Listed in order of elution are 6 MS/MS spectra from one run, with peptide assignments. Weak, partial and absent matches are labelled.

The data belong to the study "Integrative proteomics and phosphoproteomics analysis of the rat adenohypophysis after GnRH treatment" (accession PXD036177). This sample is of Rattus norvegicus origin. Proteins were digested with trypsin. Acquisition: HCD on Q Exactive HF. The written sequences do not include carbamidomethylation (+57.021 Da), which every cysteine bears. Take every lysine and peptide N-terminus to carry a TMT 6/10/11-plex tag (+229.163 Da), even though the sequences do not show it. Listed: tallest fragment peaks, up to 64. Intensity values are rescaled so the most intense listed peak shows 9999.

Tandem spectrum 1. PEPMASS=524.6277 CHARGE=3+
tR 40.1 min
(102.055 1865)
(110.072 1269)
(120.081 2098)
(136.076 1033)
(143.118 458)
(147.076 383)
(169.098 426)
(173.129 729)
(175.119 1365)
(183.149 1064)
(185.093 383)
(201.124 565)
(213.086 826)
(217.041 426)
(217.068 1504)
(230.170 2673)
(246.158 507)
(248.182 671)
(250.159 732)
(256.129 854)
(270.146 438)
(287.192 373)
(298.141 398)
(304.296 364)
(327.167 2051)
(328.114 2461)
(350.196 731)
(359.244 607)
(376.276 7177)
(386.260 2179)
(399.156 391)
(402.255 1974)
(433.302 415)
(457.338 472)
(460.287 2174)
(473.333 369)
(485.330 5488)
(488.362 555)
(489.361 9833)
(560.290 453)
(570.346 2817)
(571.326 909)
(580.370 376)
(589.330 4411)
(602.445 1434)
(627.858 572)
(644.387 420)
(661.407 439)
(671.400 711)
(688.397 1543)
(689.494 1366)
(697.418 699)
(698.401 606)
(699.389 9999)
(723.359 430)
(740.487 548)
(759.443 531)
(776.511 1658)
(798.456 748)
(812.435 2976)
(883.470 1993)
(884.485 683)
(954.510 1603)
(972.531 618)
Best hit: GVVPDDAVETLAR selected as M+1 (99%)
Fragment annotation:
(102.055 1865) imm(E)
(110.072 1269) ?
(120.081 2098) ?
(136.076 1033) ?
(143.118 458) ?
(147.076 383) ?
(169.098 426) ?
(173.129 729) ?
(175.119 1365) y1
(183.149 1064) ?
(185.093 383) ?
(201.124 565) ?
(213.086 826) ?
(217.041 426) ?
(217.068 1504) ?
(230.170 2673) whole tag
(246.158 507) y2
(248.182 671) ?
(250.159 732) ?
(256.129 854) ?
(270.146 438) ?
(287.192 373) b1
(298.141 398) ?
(304.296 364) ?
(327.167 2051) ?
(328.114 2461) int. PDD
(350.196 731) ?
(359.244 607) y3
(376.276 7177) ?
(386.260 2179) b2
(399.156 391) ?
(402.255 1974) ?
(433.302 415) ?
(457.338 472) a3
(460.287 2174) y4
(473.333 369) ?
(485.330 5488) b3
(488.362 555) ?
(489.361 9833) ?
(560.290 453) ?
(570.346 2817) ?
(571.326 909) y5-H2O
(580.370 376) ?
(589.330 4411) y5
(602.445 1434) ?
(627.858 572) ?
(644.387 420) ?
(661.407 439) ?
(671.400 711) ?
(688.397 1543) y6
(689.494 1366) ?
(697.418 699) b5
(698.401 606) ?
(699.389 9999) ?
(723.359 430) ?
(740.487 548) ?
(759.443 531) y7
(776.511 1658) ?
(798.456 748) ?
(812.435 2976) b6
(883.470 1993) b7
(884.485 683) ?
(954.510 1603) ?
(972.531 618) ?

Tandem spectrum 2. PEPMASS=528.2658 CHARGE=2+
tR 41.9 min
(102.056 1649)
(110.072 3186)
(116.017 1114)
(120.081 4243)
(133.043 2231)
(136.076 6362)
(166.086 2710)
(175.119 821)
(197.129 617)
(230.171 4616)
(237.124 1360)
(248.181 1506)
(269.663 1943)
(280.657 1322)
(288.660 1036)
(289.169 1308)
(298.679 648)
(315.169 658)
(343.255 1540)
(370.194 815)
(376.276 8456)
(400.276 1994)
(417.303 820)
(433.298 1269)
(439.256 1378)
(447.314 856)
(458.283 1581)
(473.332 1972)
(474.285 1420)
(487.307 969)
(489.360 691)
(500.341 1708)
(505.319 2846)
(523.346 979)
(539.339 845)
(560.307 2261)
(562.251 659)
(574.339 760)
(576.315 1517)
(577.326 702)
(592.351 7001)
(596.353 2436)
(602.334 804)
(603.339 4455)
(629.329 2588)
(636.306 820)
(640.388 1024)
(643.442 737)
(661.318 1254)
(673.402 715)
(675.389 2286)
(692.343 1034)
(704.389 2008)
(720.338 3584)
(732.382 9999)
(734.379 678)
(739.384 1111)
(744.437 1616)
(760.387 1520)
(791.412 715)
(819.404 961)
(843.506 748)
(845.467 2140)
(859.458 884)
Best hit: AVCCVAF (50%) / none of these (50%)
Fragment annotation:
(102.056 1649) ?
(110.072 3186) ?
(116.017 1114) ?
(120.081 4243) imm(F)
(133.043 2231) imm(C(cam))
(136.076 6362) ?
(166.086 2710) y1
(175.119 821) ?
(197.129 617) ?
(230.171 4616) whole tag
(237.124 1360) y2
(248.181 1506) ?
(269.663 1943) ?
(280.657 1322) ?
(288.660 1036) ?
(289.169 1308) ?
(298.679 648) ?
(315.169 658) ?
(343.255 1540) ?
(370.194 815) ?
(376.276 8456) ?
(400.276 1994) b2
(417.303 820) ?
(433.298 1269) ?
(439.256 1378) ?
(447.314 856) ?
(458.283 1581) ?
(473.332 1972) ?
(474.285 1420) ?
(487.307 969) ?
(489.360 691) ?
(500.341 1708) ?
(505.319 2846) ?
(523.346 979) ?
(539.339 845) ?
(560.307 2261) b3
(562.251 659) ?
(574.339 760) ?
(576.315 1517) ?
(577.326 702) ?
(592.351 7001) ?
(596.353 2436) ?
(602.334 804) ?
(603.339 4455) ?
(629.329 2588) ?
(636.306 820) ?
(640.388 1024) ?
(643.442 737) ?
(661.318 1254) ?
(673.402 715) ?
(675.389 2286) ?
(692.343 1034) a4
(704.389 2008) ?
(720.338 3584) b4
(732.382 9999) ?
(734.379 678) ?
(739.384 1111) ?
(744.437 1616) ?
(760.387 1520) ?
(791.412 715) a5
(819.404 961) b5
(843.506 748) ?
(845.467 2140) ?
(859.458 884) ?

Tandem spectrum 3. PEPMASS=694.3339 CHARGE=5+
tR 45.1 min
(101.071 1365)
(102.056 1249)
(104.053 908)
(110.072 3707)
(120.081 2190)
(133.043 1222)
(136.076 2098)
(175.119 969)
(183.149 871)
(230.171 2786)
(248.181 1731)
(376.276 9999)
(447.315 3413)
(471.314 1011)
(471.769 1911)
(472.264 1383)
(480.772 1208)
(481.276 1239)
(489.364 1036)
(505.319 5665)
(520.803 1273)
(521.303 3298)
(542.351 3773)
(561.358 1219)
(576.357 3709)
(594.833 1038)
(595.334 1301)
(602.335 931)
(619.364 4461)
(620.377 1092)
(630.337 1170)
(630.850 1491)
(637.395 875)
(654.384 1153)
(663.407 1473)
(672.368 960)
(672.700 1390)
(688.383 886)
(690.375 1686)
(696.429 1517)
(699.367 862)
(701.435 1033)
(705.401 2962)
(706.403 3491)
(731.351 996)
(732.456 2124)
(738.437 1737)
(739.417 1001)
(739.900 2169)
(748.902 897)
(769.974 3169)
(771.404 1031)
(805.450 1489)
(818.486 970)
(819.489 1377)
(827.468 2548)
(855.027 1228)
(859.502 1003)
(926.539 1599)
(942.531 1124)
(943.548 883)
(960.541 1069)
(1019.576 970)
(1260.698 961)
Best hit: QLAPGMVQQMQSVCSDCN(+0.98)GEGEVINEK (75%) / none of these (25%)
Fragment annotation:
(101.071 1365) imm(Q)
(102.056 1249) imm(E)
(104.053 908) imm(M)
(110.072 3707) ?
(120.081 2190) ?
(133.043 1222) imm(C(cam))
(136.076 2098) ?
(175.119 969) ?
(183.149 871) ?
(230.171 2786) whole tag
(248.181 1731) ?
(376.276 9999) y1
(447.315 3413) ?
(471.314 1011) b2
(471.769 1911) ?
(472.264 1383) y6-NH3²⁺
(480.772 1208) ?
(481.276 1239) ?
(489.364 1036) ?
(505.319 5665) y2
(520.803 1273) ?
(521.303 3298) ?
(542.351 3773) b3
(561.358 1219) ?
(576.357 3709) ?
(594.833 1038) ?
(595.334 1301) ?
(602.335 931) y9²⁺
(619.364 4461) y3
(620.377 1092) ?
(630.337 1170) ?
(630.850 1491) ?
(637.395 875) ?
(654.384 1153) ?
(663.407 1473) ?
(672.368 960) ?
(672.700 1390) ?
(688.383 886) ?
(690.375 1686) ?
(696.429 1517) b5
(699.367 862) ?
(701.435 1033) ?
(705.401 2962) ?
(706.403 3491) ?
(731.351 996) y11-NH3²⁺
(732.456 2124) y4
(738.437 1737) ?
(739.417 1001) ?
(739.900 2169) ?
(748.902 897) ?
(769.974 3169) ?
(771.404 1031) ?
(805.450 1489) ?
(818.486 970) ?
(819.489 1377) ?
(827.468 2548) b6
(855.027 1228) ?
(859.502 1003) ?
(926.539 1599) b7
(942.531 1124) ?
(943.548 883) ?
(960.541 1069) ?
(1019.576 970) ?
(1260.698 961) ?

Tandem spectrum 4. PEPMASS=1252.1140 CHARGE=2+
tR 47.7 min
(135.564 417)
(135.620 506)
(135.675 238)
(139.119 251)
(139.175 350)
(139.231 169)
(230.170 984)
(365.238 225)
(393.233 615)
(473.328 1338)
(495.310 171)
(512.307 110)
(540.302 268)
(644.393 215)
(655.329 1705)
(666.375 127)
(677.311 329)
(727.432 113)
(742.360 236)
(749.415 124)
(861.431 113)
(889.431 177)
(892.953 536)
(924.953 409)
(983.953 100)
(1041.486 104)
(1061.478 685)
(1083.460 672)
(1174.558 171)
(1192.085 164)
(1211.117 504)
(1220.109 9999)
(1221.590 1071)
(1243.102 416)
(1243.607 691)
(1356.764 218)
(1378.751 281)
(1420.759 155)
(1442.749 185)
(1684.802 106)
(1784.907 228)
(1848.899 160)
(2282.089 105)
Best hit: YFDSFGDLSSASAIM(+15.99)GNPK with a sodium ion in place of a proton (+21.982 Da) (unlocalised) (40%) / none of these (60%)
Fragment annotation:
(135.564 417) ?
(135.620 506) ?
(135.675 238) ?
(139.119 251) ?
(139.175 350) ?
(139.231 169) ?
(230.170 984) whole tag
(365.238 225) a1
(393.233 615) b1
(473.328 1338) y2
(495.310 171) ?
(512.307 110) a2
(540.302 268) b2
(644.393 215) y4
(655.329 1705) b3
(666.375 127) ?
(677.311 329) ?
(727.432 113) y5-CH4SO
(742.360 236) b4
(749.415 124) ?
(861.431 113) a5
(889.431 177) b5
(892.953 536) y16-CH4SO²⁺
(924.953 409) y16²⁺
(983.953 100) ?
(1041.486 104) ?
(1061.478 685) ?
(1083.460 672) b7
(1174.558 171) ?
(1192.085 164) ?
(1211.117 504) ?
(1220.109 9999) precursor-CH4SO²⁺
(1221.590 1071) ?
(1243.102 416) precursor-H2O²⁺
(1243.607 691) precursor-NH3²⁺
(1356.764 218) y12-CH4SO
(1378.751 281) ?
(1420.759 155) y12
(1442.749 185) ?
(1684.802 106) ?
(1784.907 228) y16-CH4SO
(1848.899 160) y16
(2282.089 105) ?

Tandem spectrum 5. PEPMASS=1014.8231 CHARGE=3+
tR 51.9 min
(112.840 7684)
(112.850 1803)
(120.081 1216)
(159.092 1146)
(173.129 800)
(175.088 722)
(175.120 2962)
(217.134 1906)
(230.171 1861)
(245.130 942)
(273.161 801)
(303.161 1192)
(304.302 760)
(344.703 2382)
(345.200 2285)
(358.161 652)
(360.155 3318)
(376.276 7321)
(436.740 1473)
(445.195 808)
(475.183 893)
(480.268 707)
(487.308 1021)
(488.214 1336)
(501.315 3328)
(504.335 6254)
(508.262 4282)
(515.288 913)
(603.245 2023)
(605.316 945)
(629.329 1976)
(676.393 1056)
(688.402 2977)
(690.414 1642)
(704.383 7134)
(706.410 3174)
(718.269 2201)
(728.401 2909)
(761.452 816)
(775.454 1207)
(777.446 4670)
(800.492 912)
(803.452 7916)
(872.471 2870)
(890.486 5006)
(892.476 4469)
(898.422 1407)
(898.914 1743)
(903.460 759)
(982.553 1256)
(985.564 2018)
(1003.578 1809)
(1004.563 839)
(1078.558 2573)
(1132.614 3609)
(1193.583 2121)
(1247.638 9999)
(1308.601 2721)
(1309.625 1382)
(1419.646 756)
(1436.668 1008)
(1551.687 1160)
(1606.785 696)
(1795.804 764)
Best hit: DYPVVSIEDPFDQDDWDAW(+15.99)QK (75%) / none of these (25%)
Fragment annotation:
(112.840 7684) ?
(112.850 1803) ?
(120.081 1216) imm(F)
(159.092 1146) imm(W)
(173.129 800) ?
(175.088 722) ?
(175.120 2962) ?
(217.134 1906) int. PF-CO
(230.171 1861) whole tag
(245.130 942) int. PF
(273.161 801) ?
(303.161 1192) ?
(304.302 760) ?
(344.703 2382) ?
(345.200 2285) b1
(358.161 652) int. IED
(360.155 3318) int. DPF
(376.276 7321) y1
(436.740 1473) ?
(445.195 808) int. SIED
(475.183 893) int. DPFD
(480.268 707) a2
(487.308 1021) y2-NH3
(488.214 1336) int. PFDQ
(501.315 3328) ?
(504.335 6254) y2
(508.262 4282) b2
(515.288 913) ?
(603.245 2023) int. PFDQD
(605.316 945) b3
(629.329 1976) ?
(676.393 1056) a4
(688.402 2977) y3-H2O
(690.414 1642) ?
(704.383 7134) b4
(706.410 3174) y3
(718.269 2201) int. PFDQDD
(728.401 2909) ?
(761.452 816) ?
(775.454 1207) a5
(777.446 4670) y4
(800.492 912) ?
(803.452 7916) b5
(872.471 2870) b6-H2O
(890.486 5006) b6
(892.476 4469) y5
(898.422 1407) y12²⁺
(898.914 1743) ?
(903.460 759) ?
(982.553 1256) ?
(985.564 2018) b7-H2O
(1003.578 1809) b7
(1004.563 839) ?
(1078.558 2573) y6
(1132.614 3609) b8
(1193.583 2121) y7
(1247.638 9999) b9
(1308.601 2721) y8
(1309.625 1382) ?
(1419.646 756) y9-NH3
(1436.668 1008) y9
(1551.687 1160) y10
(1606.785 696) b12
(1795.804 764) y12

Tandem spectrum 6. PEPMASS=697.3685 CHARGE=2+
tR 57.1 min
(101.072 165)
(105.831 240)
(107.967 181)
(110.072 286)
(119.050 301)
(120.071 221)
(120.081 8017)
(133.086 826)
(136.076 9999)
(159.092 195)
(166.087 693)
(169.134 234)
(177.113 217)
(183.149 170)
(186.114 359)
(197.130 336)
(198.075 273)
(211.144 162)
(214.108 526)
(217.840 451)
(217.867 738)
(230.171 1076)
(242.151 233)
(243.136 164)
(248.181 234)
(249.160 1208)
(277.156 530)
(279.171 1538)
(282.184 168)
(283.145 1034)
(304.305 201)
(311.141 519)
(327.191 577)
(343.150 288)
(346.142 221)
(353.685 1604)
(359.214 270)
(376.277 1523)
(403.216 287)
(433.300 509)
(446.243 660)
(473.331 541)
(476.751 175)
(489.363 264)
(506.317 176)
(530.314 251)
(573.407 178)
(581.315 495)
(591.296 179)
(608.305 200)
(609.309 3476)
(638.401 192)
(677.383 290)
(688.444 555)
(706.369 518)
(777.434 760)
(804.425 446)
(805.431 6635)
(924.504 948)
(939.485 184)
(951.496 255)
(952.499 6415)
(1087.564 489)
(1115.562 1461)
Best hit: ESYPVFYLF (99%)
Fragment annotation:
(101.072 165) ?
(105.831 240) ?
(107.967 181) ?
(110.072 286) ?
(119.050 301) ?
(120.071 221) ?
(120.081 8017) imm(F)
(133.086 826) ?
(136.076 9999) imm(Y)
(159.092 195) ?
(166.087 693) y1
(169.134 234) int. PV-CO
(177.113 217) ?
(183.149 170) ?
(186.114 359) ?
(197.130 336) int. PV
(198.075 273) ?
(211.144 162) ?
(214.108 526) ?
(217.840 451) ?
(217.867 738) ?
(230.171 1076) whole tag
(242.151 233) ?
(243.136 164) ?
(248.181 234) ?
(249.160 1208) int. YL-CO
(277.156 530) int. YL
(279.171 1538) y2
(282.184 168) ?
(283.145 1034) int. FY-CO
(304.305 201) ?
(311.141 519) int. FY
(327.191 577) ?
(343.150 288) ?
(346.142 221) ?
(353.685 1604) ?
(359.214 270) b1
(376.277 1523) ?
(403.216 287) ?
(433.300 509) ?
(446.243 660) b2
(473.331 541) ?
(476.751 175) ?
(489.363 264) ?
(506.317 176) ?
(530.314 251) ?
(573.407 178) ?
(581.315 495) a3
(591.296 179) b3-H2O
(608.305 200) ?
(609.309 3476) b3
(638.401 192) ?
(677.383 290) ?
(688.444 555) ?
(706.369 518) b4
(777.434 760) a5
(804.425 446) ?
(805.431 6635) b5
(924.504 948) a6
(939.485 184) ?
(951.496 255) ?
(952.499 6415) b6
(1087.564 489) a7
(1115.562 1461) b7